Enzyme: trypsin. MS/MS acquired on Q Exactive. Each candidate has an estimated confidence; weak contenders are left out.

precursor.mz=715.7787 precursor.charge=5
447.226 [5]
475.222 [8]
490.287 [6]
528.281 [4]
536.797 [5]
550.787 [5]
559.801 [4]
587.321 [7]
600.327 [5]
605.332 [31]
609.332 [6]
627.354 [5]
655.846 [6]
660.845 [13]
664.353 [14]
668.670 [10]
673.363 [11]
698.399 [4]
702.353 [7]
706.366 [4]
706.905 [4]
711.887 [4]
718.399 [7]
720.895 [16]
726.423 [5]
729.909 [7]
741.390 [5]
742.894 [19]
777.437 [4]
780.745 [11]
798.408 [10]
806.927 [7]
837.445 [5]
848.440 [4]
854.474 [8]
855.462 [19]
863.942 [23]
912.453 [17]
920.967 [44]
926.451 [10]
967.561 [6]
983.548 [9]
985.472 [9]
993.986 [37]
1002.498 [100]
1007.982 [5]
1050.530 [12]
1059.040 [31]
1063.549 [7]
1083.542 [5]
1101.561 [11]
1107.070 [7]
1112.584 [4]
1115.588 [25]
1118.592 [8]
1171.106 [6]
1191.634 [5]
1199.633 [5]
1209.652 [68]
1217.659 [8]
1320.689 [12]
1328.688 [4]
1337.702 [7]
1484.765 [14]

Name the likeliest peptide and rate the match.
1. QTYVLDKNGVVQLIYNNQFQPEKHIDETLK 99%

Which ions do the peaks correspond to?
[(475.222, "b4-NH3"), (490.287, "y4"), (550.787, "b10-H2O^2+"), (559.801, "b10^2+"), (587.321, "b5-H2O"), (600.327, "b11-H2O^2+"), (605.332, "b5"), (609.332, "b11^2+"), (660.845, "y11-NH3^2+"), (664.353, "b12-H2O^2+"), (668.670, "y16^3+"), (673.363, "b12^2+"), (702.353, "b6-H2O"), (706.366, "y17^3+"), (718.399, "y6"), (720.895, "b13-H2O^2+"), (729.909, "b13^2+"), (742.894, "y12^2+"), (777.437, "b14-H2O^2+"), (798.408, "y13-NH3^2+"), (806.927, "y13^2+"), (837.445, "y7-H2O"), (848.440, "b7"), (855.462, "y7"), (863.942, "y14^2+"), (912.453, "y15-NH3^2+"), (920.967, "y15^2+"), (983.548, "y8"), (993.986, "y16-NH3^2+"), (1002.498, "y16^2+"), (1050.530, "y17-NH3^2+"), (1059.040, "y17^2+"), (1101.561, "b10-NH3"), (1107.070, "y18-NH3^2+"), (1112.584, "y9"), (1115.588, "y18^2+"), (1118.592, "b10"), (1171.106, "y19-NH3^2+"), (1191.634, "y10-H2O"), (1199.633, "b11-H2O"), (1209.652, "y10"), (1217.659, "b11"), (1320.689, "y11-NH3"), (1328.688, "b12-NH3"), (1337.702, "y11"), (1484.765, "y12")]

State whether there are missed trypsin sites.
The enzyme failed to cut after K7 and K23, giving a count of 2.

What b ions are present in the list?
b5, b7, b10, b11, b12 and b13.

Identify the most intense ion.
At m/z 1002.498: y16^2+, corresponding to the last 16 residues (YNNQFQPEKHIDETLK), charge 2+.